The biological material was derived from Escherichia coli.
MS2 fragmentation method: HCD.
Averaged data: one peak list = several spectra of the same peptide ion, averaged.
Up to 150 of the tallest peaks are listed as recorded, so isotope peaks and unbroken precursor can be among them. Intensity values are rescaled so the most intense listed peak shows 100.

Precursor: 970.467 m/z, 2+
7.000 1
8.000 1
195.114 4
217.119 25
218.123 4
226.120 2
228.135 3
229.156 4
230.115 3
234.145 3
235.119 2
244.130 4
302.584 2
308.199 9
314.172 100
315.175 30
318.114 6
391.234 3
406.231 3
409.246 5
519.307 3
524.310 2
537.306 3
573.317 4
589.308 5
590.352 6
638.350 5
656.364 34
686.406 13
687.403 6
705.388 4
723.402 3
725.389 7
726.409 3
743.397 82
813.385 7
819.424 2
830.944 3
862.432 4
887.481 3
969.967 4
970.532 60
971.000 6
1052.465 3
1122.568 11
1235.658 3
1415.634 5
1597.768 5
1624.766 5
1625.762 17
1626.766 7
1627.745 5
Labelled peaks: y2 = 234.145, y4 = 406.231, y5 = 519.307, y6 = 590.352, y7 = 705.388, y8 = 819.424, y11 = 1122.568, y12 = 1235.658, b3 = 318.114, y2-NH3 = 217.119, y6-NH3 = 573.317, y2-NH3 13C = 218.123
Candidate: MDAATNTITTTNN(deam)ALTASK
How sure: 0.90
Lower-ranked matches: MDAATNTITTTN(deam)NALTASK (0.05)
Localization is not certain.
PTMs: deamidation on N13; Chemical formula: C78H134N22O33S; Calculated mass: 1938.9204 Da; Cleavages seen: 9 of 18; Residues the ladder does not order: M1-A3, A4-T7, T16-A17, S18-K19